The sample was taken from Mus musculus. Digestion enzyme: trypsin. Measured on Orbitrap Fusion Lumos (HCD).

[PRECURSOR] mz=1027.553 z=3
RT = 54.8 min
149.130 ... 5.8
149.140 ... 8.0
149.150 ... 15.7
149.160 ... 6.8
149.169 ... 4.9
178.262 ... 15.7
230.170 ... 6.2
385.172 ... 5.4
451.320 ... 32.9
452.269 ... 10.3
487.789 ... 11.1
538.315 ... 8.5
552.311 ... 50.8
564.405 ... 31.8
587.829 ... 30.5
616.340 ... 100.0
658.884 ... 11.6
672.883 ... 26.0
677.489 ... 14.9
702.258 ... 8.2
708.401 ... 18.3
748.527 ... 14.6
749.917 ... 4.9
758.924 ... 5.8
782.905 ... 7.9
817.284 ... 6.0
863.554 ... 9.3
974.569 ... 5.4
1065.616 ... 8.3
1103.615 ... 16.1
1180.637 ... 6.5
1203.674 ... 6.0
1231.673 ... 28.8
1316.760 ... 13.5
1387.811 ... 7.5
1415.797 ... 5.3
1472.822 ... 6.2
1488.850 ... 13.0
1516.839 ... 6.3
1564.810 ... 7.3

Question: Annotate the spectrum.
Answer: 385.172 PGTE internal, 451.320 y1+, 452.269 b7++, 487.789 b8++, 552.311 b9++, 564.405 y2+, 587.829 b10++, 616.340 b11++, 672.883 b12++, 677.489 y3+, 708.401 b13++, 748.527 y4+, 749.917 b14-H2O++, 758.924 b14++, 782.905 y12++, 863.554 y5+, 974.569 b8+, 1065.616 y7+, 1103.615 b9+, 1180.637 y8+, 1203.674 a11+, 1231.673 b11+, 1415.797 b13+, 1488.850 a14+, 1516.839 b14+, 1564.810 y12+

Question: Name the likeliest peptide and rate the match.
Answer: {"[TMTpro]-RAAAASAAEAGIATPGTEDSDDALLK[TMTpro]": "99%"}